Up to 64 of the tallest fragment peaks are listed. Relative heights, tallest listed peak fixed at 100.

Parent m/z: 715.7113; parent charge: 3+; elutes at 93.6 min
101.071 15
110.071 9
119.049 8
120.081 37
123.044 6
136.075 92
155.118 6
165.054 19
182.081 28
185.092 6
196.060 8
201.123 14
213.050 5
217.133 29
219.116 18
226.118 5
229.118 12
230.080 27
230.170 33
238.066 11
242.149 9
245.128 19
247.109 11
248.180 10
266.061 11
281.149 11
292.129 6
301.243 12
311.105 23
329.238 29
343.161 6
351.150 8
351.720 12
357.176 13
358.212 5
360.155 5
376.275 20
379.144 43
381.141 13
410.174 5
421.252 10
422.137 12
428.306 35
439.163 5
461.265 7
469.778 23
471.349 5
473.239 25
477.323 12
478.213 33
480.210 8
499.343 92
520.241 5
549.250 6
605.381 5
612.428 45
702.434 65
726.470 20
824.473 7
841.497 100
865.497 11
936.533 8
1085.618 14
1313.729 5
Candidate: (+229.16)-VVAINDPFIDLQYM(+15.99)VY
Confidence: 0.99
Modifications: a TMT 6/10/11-plex tag on the N-terminus and oxidation on M14; Theoretical neutral mass: 2144.1067 Da; Precursor error: +2.5 ppm; Matched intensity: 65%; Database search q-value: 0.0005; Neutral mass: 2144.112 Da; Order not shown by the fragments: P7-F8, I9-D10, L11-M14
Ions assigned:
101.071 15 imm Q
110.071 9 none
119.049 8 none
120.081 37 imm F
123.044 6 none
136.075 92 imm Y
155.118 6 none
165.054 19 none
182.081 28 y(1)
185.092 6 none
196.060 8 none
201.123 14 internal ID-CO
213.050 5 none
217.133 29 internal PF-CO
219.116 18 internal M(+15.99)V-CO
226.118 5 none
229.118 12 internal ID
230.080 27 none
230.170 33 whole tag
238.066 11 none
242.149 9 internal LQ
245.128 19 internal PF
247.109 11 internal M(+15.99)V
248.180 10 none
266.061 11 none
281.149 11 y(2)
292.129 6 internal QY
301.243 12 a(1)
311.105 23 internal YM(+15.99)
329.238 29 b(1)
343.161 6 internal IND
351.150 8 none
351.720 12 none
357.176 13 internal DLQ
358.212 5 internal PFI
360.155 5 internal DPF
376.275 20 none
379.144 43 none
381.141 13 none
410.174 5 y(3)-H2O
421.252 10 none
422.137 12 none
428.306 35 b(2)
439.163 5 internal QYM(+15.99)
461.265 7 none
469.778 23 none
471.349 5 a(3)
473.239 25 internal DPFI
477.323 12 none
478.213 33 none
480.210 8 none
499.343 92 b(3)
520.241 5 internal DLQY
549.250 6 none
605.381 5 none
612.428 45 b(4)
702.434 65 none
726.470 20 b(5)
824.473 7 b(6)-NH3
841.497 100 b(6)
865.497 11 none
936.533 8 none
1085.618 14 b(8)
1313.729 5 b(10)

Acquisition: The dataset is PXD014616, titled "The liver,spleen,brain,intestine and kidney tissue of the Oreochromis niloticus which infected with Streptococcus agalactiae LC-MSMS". The sample material stems from Oreochromis niloticus niloticus. Protein digestion was performed with trypsin. The spectra come from Q Exactive, and fragmentation was by HCD.